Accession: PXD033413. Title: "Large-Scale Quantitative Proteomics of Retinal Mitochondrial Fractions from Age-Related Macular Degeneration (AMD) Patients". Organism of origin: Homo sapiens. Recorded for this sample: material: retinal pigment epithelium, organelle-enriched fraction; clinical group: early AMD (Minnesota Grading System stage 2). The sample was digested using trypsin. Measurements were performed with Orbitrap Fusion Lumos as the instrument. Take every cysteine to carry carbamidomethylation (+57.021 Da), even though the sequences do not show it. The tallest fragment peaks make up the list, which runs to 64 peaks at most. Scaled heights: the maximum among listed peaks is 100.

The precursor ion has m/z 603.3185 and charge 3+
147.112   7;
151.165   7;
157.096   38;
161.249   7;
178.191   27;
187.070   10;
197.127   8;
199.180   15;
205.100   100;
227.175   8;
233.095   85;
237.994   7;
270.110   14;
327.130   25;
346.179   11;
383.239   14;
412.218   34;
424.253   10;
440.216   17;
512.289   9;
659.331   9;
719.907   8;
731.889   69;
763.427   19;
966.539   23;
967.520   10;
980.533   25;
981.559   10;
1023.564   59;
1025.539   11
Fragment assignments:
147.112  y1
205.100  a2
233.095  b2
270.110  internal PGD
327.130  internal PGDG
346.179  b3
383.239  y3
440.216  internal PGDGI
512.289  y9 2+
731.889  y14 2+
966.539  y8
1023.564  y9
Best hit: TMIPGDGIGPELMLHVK, 90%
Mods: none | Theoretical neutral mass: 1806.9372 Da | Backbone bonds with an ion: 6 of 16 | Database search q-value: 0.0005 | Protein: Isocitrate dehydrogenase [NAD] subunit gamma, mitochondrial (IDH3G, P51553) | Residues: 58-74 | Protein's organism: Homo sapiens | Measured neutral mass: 1806.934 Da | Peptide ends: one end was not made by the enzyme